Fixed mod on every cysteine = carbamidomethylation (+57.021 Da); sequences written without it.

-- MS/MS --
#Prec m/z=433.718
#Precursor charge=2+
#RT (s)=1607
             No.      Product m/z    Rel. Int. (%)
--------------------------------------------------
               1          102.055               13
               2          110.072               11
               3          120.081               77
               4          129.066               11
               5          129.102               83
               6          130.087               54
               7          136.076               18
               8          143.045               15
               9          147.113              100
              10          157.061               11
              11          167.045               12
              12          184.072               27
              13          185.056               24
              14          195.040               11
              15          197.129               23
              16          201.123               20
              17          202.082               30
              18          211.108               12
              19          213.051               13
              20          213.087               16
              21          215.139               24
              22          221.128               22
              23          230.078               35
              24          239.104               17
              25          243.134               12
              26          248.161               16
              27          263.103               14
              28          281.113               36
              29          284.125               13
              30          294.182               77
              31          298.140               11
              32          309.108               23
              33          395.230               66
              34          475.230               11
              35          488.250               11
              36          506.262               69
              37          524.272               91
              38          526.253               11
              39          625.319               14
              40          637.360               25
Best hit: NDIETFK
Assignment confidence: 99%
Modifications: none | Formula: C38H59N9O14 | Theoretical neutral mass: 865.4181 Da | Cleavages seen: 5 of 6 | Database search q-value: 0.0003 | Protein match: NADH oxidase (TPE_0842, S5ZYX1) | Location: 265-271 | Order not fixed by the main ion series: N1-D2
Fragment ions:
y1+	147.113
y4+	524.272
y1-H2O+	129.102
y2+	294.182
imm F	120.081
y4-H2O+	506.262
y3+	395.230
y1-NH3+	130.087
b2+	230.078
a2+	202.082
y5+	637.360
int. IE-CO	215.139
imm E	102.055
b2-NH3+	213.051
int. IE	243.134

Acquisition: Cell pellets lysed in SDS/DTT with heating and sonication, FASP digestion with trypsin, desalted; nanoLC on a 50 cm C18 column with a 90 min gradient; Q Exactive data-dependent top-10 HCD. Conditions of this sample: organism: Treponema pedis; material: cell pellet. Digestion enzyme: trypsin. Spectrometer: Q Exactive.